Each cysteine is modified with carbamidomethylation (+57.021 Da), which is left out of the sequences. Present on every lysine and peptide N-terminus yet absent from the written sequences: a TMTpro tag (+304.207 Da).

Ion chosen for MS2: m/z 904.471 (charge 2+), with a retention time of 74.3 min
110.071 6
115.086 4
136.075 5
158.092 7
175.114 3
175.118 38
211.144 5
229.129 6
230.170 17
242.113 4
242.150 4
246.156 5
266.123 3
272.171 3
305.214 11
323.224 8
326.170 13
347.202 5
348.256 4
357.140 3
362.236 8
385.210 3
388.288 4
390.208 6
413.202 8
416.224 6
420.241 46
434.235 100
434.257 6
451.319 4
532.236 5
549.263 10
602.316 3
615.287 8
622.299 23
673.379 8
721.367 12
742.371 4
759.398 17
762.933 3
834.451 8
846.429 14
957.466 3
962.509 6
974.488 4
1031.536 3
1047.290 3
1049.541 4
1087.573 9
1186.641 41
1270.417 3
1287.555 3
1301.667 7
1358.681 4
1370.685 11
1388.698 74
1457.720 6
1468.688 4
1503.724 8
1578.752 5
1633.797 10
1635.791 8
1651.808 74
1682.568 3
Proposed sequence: N(+0.98)SDVLQSPLDSTAR
Conf.: near certain
Formula: C69[13C]7H127N19[15N]2O29; Intensity explained: 68%; Bond coverage: 12 of 13; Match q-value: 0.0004; From protein: Procollagen galactosyltransferase 1 (Colgalt1, Q8K297); Position in protein: 601-614; Species: Mus musculus
Peak assignments: 434.235: y4, 1388.698: y13, 420.241: b1, 1186.641: y11, 175.118: y1, 622.299: b3, 759.398: y7, 846.429: y8, 326.170: int(PLD), 721.367: b4, 305.214: tag ion, 1370.685: y13-H2O, 549.263: y5, 1087.573: y10, 413.202: int(SPLD), 834.451: b5, 158.092: y1-NH3, 1301.667: y12, 416.224: y4-H2O, 962.509: b6, 229.129: y2-NH3, 532.236: y5-NH3, 211.144: int(PL), 347.202: y3, 246.156: y2, 974.488: y9, 242.150: int(LQ), 742.371: y7-NH3, 1049.541: b7, 957.466: y9-NH3, 1031.536: b7-H2O

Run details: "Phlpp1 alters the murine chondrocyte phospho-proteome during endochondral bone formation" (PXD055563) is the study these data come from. This sample is of Mus musculus origin. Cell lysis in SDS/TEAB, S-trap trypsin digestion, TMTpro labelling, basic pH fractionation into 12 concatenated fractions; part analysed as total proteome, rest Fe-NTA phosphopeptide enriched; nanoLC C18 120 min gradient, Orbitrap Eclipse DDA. The sample: material: chondrocytes; extract: total protein (unenriched); fraction: 04. The proteins were cleaved with trypsin.